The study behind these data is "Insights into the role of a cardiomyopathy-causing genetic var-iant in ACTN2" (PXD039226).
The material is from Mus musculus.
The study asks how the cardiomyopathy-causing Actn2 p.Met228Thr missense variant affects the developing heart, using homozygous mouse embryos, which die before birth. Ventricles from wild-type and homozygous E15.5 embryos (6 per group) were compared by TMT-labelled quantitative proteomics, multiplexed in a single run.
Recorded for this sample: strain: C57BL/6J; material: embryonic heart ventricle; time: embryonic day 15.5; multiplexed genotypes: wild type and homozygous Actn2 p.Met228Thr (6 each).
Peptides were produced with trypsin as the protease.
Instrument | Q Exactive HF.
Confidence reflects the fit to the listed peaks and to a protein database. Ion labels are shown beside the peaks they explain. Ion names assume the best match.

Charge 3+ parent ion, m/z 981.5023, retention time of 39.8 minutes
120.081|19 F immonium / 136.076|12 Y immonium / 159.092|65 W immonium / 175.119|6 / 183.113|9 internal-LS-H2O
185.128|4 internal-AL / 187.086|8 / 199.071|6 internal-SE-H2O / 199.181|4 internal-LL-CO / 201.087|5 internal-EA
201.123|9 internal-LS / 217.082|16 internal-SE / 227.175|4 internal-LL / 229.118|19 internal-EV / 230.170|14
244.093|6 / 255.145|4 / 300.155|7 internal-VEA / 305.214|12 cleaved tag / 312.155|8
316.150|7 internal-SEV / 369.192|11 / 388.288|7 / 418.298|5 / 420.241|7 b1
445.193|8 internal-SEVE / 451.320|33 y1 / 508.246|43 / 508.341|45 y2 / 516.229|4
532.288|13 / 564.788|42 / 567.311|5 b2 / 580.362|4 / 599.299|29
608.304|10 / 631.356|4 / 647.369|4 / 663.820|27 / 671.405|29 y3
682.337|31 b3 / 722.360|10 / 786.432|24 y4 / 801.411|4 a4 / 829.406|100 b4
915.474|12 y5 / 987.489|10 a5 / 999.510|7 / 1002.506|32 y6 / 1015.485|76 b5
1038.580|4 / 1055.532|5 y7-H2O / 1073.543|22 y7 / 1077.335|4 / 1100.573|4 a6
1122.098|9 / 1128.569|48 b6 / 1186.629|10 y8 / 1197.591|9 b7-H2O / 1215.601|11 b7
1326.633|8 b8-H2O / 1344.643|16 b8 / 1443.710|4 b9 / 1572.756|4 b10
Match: (+304.21)-DFDFWLSEVEALLASEDYGK(+304.21) - very strong, 99%
Elemental formula: C124[13C]14H202N24[15N]4O42
Calculated mass: 2941.4883 Da
Cleavages seen: 18 of 19
Organism: Mus musculus
Residues the ladder does not order: A11-L12